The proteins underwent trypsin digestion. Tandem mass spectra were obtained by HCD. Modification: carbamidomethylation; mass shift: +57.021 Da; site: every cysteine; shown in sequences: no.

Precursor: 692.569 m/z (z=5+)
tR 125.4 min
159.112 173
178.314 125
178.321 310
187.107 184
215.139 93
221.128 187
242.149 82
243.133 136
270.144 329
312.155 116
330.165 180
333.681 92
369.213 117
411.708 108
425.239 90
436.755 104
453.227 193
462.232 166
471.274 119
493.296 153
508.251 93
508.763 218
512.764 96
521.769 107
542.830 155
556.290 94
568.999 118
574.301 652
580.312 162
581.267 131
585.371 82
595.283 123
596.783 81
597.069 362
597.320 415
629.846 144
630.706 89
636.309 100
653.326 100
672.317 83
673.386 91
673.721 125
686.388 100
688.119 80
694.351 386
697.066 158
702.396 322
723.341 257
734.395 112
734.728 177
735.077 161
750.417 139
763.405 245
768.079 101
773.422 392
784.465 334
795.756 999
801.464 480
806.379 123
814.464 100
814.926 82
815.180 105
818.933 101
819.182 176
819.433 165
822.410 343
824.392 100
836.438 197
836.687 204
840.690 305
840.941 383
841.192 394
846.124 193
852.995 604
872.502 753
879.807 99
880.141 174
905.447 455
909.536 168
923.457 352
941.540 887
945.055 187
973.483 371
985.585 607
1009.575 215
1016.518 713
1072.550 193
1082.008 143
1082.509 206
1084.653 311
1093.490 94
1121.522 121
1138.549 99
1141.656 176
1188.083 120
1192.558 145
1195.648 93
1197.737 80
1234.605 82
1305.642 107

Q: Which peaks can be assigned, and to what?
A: 872.502 [y8]; 574.301 [y5]; 985.585 [y9]; 852.995 [y16^2]; 801.464 [y7]; 905.447 [b9-18]; 773.422 [y22^3]; 694.351 [b7]; 923.457 [b9]; 822.410 [b8]; 784.465 [y15^2]; 702.396 [y6]; 1084.653 [y10]; 1009.575 [y19^2]; 1082.509 [b21^2+i]; 453.227 [b9-18^2]; 846.124 [y24^3]; 945.055 [y18^2]; 187.107 [b2]; 880.141 [y25^3+i]; 159.112 [a2]; 909.536 [y17^2]; 462.232 [b9^2]; 735.077 [y21^3]; 697.066 [y20^3]; 542.830 [y10^2]; 493.296 [y9^2]; 1082.008 [b21^2]; 581.267 [b6]; 673.721 [y19^3+i]; 1188.083 [b23^2]; 568.999 [y16^3]; 411.708 [b8^2]; 436.755 [y8^2]; 879.807 [y25^3]; 673.386 [y19^3]; 242.149 [internal IQ]; 1197.737 [y11]

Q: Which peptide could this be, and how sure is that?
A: VSAEHGIQTFADNAEAIHGVDVIVLAVKPQAMK 0.99